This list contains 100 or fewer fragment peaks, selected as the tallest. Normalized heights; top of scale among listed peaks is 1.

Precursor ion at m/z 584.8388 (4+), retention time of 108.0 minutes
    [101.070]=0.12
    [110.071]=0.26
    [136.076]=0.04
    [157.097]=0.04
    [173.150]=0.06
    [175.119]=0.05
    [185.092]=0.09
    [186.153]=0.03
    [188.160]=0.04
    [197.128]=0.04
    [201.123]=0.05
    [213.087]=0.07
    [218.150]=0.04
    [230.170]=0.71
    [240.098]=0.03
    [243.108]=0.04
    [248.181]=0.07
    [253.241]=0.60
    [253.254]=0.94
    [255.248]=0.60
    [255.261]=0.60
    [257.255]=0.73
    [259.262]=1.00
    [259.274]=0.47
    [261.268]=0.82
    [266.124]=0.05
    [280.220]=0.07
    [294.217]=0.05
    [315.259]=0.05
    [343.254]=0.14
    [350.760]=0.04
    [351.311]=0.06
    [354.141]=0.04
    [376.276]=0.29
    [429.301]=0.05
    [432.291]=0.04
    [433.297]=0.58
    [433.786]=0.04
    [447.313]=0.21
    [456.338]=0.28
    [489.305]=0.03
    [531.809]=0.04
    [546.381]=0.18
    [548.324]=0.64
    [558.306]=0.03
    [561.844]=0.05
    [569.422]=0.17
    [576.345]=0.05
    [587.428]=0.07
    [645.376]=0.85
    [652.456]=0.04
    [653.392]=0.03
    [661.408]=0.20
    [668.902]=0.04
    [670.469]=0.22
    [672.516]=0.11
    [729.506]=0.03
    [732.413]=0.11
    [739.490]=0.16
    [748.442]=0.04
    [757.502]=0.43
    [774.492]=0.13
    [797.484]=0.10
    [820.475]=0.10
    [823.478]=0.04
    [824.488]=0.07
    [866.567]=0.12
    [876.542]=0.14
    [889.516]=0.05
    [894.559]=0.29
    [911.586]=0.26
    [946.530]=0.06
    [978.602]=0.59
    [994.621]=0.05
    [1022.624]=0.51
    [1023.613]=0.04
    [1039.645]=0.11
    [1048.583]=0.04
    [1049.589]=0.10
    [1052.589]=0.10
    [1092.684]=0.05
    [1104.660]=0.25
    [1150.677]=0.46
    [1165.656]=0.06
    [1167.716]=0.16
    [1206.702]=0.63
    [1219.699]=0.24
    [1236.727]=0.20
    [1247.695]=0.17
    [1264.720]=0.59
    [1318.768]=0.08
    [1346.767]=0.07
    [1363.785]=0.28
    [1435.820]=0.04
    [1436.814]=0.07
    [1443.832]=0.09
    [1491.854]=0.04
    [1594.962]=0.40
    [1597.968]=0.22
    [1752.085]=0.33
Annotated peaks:
101.070: imm(Q)
110.071: imm(H)
230.170: cleaved tag
315.259: a1
343.254: b1
376.276: y1
433.297: y2
456.338: b2
548.324: y3
569.422: b3
645.376: y4
652.456: b4-H2O
670.469: b4
729.506: a5
732.413: y5
739.490: b5-H2O
757.502: b5
866.567: a6
876.542: b6-H2O
894.559: b6
994.621: a7
1022.624: b7
1150.677: b8
1236.727: a9
1247.695: b9-NH3
1264.720: b9
1346.767: b10-NH3
1363.785: b10
1491.854: b11
Sequence: (+229.16)-LILTSHQQNVQLSPN(+0.98)GK(+229.16)
Confidence in the match: almost certain
Chemical formula: C97[13C]8H176N26[15N]2O31; Calculated monoisotopic mass: 2335.3265 Da; Share of listed intensity explained: 39%; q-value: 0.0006; Order not shown by the fragments: none

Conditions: The sample comes from Mytilus galloprovincialis. Sample conditions: material: oocytes; multiplexed conditions: seawater control, DMSO 1.5 M, ethylene glycol 1.5 M, each cryoprotectant with flash freezing or monitored slow freezing; fraction: 6. The sample was digested using trypsin. Instrument = LTQ Orbitrap Elite.